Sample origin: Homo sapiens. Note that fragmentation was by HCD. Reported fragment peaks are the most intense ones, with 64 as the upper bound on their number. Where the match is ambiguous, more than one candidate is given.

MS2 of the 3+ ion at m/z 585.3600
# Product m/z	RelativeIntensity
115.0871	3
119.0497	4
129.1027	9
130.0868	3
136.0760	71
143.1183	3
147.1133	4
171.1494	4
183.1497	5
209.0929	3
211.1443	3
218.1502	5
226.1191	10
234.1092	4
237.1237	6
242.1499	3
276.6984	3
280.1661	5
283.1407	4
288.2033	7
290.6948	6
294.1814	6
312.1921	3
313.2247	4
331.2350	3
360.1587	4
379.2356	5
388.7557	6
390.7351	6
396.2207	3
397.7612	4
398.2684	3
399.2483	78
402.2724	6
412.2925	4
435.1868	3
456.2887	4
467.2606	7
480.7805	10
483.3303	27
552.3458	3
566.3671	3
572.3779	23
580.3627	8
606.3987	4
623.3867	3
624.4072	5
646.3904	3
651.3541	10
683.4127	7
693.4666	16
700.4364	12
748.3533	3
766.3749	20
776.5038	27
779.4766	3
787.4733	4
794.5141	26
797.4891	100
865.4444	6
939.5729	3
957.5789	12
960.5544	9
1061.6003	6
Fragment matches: 147.1133: y1 +K; 218.1502: y2 +A; 331.2350: y3 +L; 402.2724: y4 +A; 572.3779: y6 +GL; 700.4364: y7 +Q; 797.4891: y8 +P; 399.2483: y8++; 960.5544: y9 +Y; 480.7805: y9++; 1061.6003: y10 +T; 412.2925: b3 +(ac)-KKL; 483.3303: b4 +A; 290.6948: b5++ +P; 693.4666: b6 +I; 794.5141: b7 +T; 397.7612: b7++; 957.5789: b8 +Y; 129.1027: y1-H2O; 130.0868: y1-NH3; 313.2247: y3-H2O; 683.4127: y7-NH3; 390.7351: y8-NH3++; 776.5038: b7-H2O; 388.7557: b7-H2O++; 939.5729: b8-H2O; 143.1183: a1; 183.1497: internal PI-CO; 211.1443: internal PI; 226.1191: internal PQ; 242.1499: internal GLA; 283.1407: internal PQG; 294.1814: internal PIT-H2O; 312.1921: internal PIT; 467.2606: internal PQGLA; 136.0760: immonium Y
Matches:
* (ac)-KKLAPITYPQGLALAK (confidence 98%)
Chemical formula: C83H140N20O21 | Monoisotopic mass: 1753.0502 Da | Error: +4.5 ppm | Share of listed intensity explained: 80% | Organism: Homo sapiens | Stretches of unproven order: K1-L3, G11-L12